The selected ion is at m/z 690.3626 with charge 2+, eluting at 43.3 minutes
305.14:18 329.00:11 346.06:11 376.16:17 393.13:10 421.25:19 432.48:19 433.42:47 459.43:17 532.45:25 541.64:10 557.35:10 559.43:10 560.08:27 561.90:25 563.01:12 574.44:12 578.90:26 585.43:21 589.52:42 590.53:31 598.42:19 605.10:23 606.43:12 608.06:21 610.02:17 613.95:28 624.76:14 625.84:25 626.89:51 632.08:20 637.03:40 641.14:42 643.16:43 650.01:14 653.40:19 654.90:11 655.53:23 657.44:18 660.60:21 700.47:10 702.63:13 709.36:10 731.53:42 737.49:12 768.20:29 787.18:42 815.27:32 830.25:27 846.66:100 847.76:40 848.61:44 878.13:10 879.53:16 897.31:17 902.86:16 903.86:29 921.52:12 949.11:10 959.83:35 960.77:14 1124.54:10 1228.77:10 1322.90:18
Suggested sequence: AGEYLDAAGVTKGK (prob. 0.99)
PTMs: none
Molecular formula: C60H98N16O21
Share of listed intensity explained: 31%
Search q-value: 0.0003
Precursor neutral mass: 1378.711 Da
Order not fixed by the main ion series: A1-E3, T11-K14
Assigned peaks:
ion	m/z
b4	421.25
y4	433.42
y5	532.45
y11^2	561.90
y6	589.52
y7	660.60
y8	731.53
y9	846.66
y9 isotope	847.76
b9	848.61
y10	959.83
y10 isotope	960.77

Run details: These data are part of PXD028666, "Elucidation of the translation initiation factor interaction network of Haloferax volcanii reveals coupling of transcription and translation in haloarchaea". The sample was obtained from Haloferax volcanii. Experimental condition: material: cytoplasmic extract, nickel affinity eluate; extract: His6-tag co-affinity isolation, tryptic digest. Digestion of the proteins employed trypsin. These are CID spectra acquired on LTQ Orbitrap Velos. The fragment scans are low resolution (about ±0.5 m/z).